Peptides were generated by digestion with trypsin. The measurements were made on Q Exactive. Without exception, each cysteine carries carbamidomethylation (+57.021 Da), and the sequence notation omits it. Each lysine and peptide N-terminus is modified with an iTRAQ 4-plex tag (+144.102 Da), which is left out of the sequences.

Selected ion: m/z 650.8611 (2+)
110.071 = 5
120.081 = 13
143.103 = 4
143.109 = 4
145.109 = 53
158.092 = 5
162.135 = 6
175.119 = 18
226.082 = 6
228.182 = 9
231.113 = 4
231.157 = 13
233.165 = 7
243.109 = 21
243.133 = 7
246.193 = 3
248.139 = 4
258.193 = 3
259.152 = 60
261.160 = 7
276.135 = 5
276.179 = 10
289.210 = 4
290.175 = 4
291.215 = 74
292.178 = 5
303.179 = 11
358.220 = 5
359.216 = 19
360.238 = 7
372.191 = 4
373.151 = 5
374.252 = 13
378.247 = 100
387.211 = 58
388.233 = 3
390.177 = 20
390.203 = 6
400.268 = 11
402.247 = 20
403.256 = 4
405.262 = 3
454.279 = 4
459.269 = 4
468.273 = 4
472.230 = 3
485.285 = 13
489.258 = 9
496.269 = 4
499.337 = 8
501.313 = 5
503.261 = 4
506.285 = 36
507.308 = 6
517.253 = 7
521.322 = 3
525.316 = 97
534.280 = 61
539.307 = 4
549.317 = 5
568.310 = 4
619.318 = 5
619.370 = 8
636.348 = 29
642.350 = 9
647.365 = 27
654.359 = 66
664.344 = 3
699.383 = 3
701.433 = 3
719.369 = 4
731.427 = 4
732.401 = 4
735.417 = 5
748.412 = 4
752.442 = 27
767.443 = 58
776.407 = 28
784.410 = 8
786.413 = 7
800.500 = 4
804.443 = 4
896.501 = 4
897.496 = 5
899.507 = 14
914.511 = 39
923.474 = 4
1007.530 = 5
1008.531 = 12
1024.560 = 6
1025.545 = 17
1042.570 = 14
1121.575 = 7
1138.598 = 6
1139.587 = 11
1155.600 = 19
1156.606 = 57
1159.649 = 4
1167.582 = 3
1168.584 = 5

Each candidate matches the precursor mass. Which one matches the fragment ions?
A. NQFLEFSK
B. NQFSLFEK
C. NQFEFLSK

Final answer: A, NQFLEFSK. Totals of matched b and y ions: 13 for A, 7 for B and 9 for C.

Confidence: 99%
Identified fragments:
120.081  imm F
145.109  intact tag
231.157  a1
233.165  int FL-CO
243.133  int LE
248.139  int QF-CO
259.152  b1
261.160  int FL
276.135  int QF
291.215  y1
359.216  a2
360.238  y2-H2O
372.191  int FLE-H2O
378.247  y2
387.211  b2
390.203  int FLE
506.285  a3
507.308  y3-H2O
517.253  b3-NH3
525.316  y3
534.280  b3
619.370  a4
636.348  y4-H2O
642.350  precursor-NH3++
647.365  b4
654.359  y4
748.412  a5
767.443  y5
776.407  b5
896.501  y6-H2O
914.511  y6
923.474  b6
1024.560  y7-H2O
1025.545  y7-NH3
1042.570  y7